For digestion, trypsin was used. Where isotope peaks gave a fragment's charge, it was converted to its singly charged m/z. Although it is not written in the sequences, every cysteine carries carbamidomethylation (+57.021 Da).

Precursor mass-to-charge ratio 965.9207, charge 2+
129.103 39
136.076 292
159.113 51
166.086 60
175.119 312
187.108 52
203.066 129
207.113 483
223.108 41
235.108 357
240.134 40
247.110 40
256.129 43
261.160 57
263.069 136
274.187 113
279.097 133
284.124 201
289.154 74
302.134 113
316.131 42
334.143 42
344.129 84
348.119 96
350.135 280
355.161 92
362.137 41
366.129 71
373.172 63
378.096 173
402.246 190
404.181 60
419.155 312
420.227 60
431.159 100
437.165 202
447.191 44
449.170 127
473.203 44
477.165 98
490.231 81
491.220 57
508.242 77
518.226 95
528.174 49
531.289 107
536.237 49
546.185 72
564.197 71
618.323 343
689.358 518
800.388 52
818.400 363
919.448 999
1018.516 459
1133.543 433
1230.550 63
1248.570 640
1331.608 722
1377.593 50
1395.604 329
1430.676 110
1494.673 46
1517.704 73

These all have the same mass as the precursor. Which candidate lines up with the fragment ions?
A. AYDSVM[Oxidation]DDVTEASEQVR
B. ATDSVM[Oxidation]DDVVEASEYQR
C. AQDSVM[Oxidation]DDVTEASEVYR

(A)
Matched fragment ions of the b and y series: 17 for A, 1 for B and 1 for C.

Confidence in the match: 0.99
Marked peaks: 175.119 y1+, 274.187 y2+, 402.246 y3+, 531.289 y4+, 618.323 y5+, 689.358 y6+, 818.400 y7+, 919.448 y8+, 1018.516 y9+, 1133.543 y10+, 1248.570 y11+, 1395.604 y12+, 1494.673 y13+, 235.108 b2+, 350.135 b3+, 437.165 b4+, 536.237 b5+, 800.388 y7-H2O+, 1230.550 y11-H2O+, 1331.608 y12-CH4SO+, 1377.593 y12-H2O+, 1430.676 y13-CH4SO+, 1517.704 y14-CH4SO+, 419.155 b4-H2O+, 518.226 b5-H2O+, 207.113 a2+, 508.242 a5+, 159.113 int(SV-CO), 187.108 int(SV), 203.066 int(DS), 247.110 int(VM[Oxidation]), 263.069 int(M[Oxidation]D), 279.097 int(YD), 284.124 int(DSV-H2O), 302.134 int(DSV), 316.131 int(SVM[Oxidation]-H2O), 334.143 int(SVM[Oxidation]), 348.119 int(YDS-H2O), 362.137 int(VM[Oxidation]D), 366.129 int(YDS), 378.096 int(M[Oxidation]DD), 449.170 int(DSVM[Oxidation]), 477.165 int(VM[Oxidation]DD), 136.076 immonium Y